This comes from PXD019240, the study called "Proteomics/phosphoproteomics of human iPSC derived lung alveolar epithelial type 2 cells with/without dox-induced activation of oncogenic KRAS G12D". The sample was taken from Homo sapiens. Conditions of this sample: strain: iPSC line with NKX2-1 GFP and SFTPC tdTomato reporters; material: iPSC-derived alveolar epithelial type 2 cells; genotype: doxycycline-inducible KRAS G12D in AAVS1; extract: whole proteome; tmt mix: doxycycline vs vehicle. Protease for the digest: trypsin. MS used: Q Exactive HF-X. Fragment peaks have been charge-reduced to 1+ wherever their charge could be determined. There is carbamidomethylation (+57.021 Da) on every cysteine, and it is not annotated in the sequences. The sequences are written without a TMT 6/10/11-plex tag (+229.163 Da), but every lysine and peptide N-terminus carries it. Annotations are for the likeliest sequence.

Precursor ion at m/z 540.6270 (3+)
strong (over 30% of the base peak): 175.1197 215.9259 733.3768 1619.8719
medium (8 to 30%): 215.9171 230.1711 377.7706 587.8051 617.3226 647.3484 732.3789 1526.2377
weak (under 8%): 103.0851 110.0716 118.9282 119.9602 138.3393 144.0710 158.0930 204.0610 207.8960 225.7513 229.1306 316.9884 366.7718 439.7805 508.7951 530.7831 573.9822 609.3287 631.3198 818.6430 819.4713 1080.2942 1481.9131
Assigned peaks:
y1 +R	175.1197
y7	647.3484
b9^2	530.7831
b11^2 +GG	587.8051
b12^2 +S	631.3198
y1-NH3	158.0930
y2-NH3	229.1306
prec	1619.8719
tag ion	230.1711
Candidate: SRPGTASSSGGSIAR
How sure: 90%
Modifications: only the fixed ones | Explained intensity: 44% | Source protein: Nuclear receptor corepressor 2 (NCOR2, Q9Y618) | Protein positions: 1510-1524 | Taxon: Homo sapiens | Residues the ladder does not order: S1-S8, I13-A14